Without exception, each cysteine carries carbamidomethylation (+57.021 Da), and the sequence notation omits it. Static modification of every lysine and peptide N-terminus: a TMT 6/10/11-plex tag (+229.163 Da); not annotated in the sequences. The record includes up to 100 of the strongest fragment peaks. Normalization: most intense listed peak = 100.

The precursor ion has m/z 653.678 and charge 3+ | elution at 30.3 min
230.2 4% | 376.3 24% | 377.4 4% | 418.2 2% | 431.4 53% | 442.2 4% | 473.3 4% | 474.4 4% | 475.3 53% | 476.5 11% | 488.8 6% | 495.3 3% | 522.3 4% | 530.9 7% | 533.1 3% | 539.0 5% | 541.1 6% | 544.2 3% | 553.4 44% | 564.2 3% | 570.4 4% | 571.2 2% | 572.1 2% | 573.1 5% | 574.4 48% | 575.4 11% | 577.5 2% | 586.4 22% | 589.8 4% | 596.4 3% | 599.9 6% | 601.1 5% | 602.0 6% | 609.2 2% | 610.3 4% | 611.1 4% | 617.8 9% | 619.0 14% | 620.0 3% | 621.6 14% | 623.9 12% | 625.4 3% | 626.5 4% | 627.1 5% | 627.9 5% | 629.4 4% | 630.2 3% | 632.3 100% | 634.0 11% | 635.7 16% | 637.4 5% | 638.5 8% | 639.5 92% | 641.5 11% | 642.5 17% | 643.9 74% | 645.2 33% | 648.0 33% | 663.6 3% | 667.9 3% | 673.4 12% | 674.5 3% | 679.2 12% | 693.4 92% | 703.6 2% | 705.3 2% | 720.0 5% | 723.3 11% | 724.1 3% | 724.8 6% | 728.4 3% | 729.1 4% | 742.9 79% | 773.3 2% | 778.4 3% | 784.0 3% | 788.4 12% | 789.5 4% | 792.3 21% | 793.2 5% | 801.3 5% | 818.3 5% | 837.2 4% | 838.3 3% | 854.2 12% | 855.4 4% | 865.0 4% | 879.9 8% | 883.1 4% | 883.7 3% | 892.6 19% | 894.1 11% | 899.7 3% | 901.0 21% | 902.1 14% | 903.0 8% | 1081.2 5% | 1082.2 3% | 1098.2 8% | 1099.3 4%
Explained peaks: 376.3 [y1], 475.3 [y2], 574.4 [y3], 673.4 [y4], 788.4 [y5], 619.0 [y8++], 495.3 [b2], 723.3 [b4], 586.4 [b7++], 643.9 [b8++], 693.4 [b9++], 742.9 [b10++], 792.3 [b11++ or y11-H2O++], 648.0 [p-H2O+++], 377.4 [y1 M+1], 476.5 [y2 M+1], 575.4 [y3 M+1], 674.5 [y4 M+1], 724.1 [b4 M+1], 789.5 [y5 M+1]
Putative IDs:
* QHEVCCQDVVVK [0.99]
Mods: only the fixed ones
Formula: C77[13C]8H141N21[15N]2O25S2
Theoretical neutral mass: 1958.0119 Da
Bond coverage: 7 of 11
From protein: E3 ubiquitin-protein ligase SHPRH (SHPRH, Q149N8)
Species: Homo sapiens
Neutral mass: 1958.012 Da

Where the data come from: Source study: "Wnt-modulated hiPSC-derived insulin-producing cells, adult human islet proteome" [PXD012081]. The sample under study is from Homo sapiens. Enzyme: trypsin. Measured on Orbitrap Fusion (CID). The fragment scans are low resolution (about ±0.5 m/z).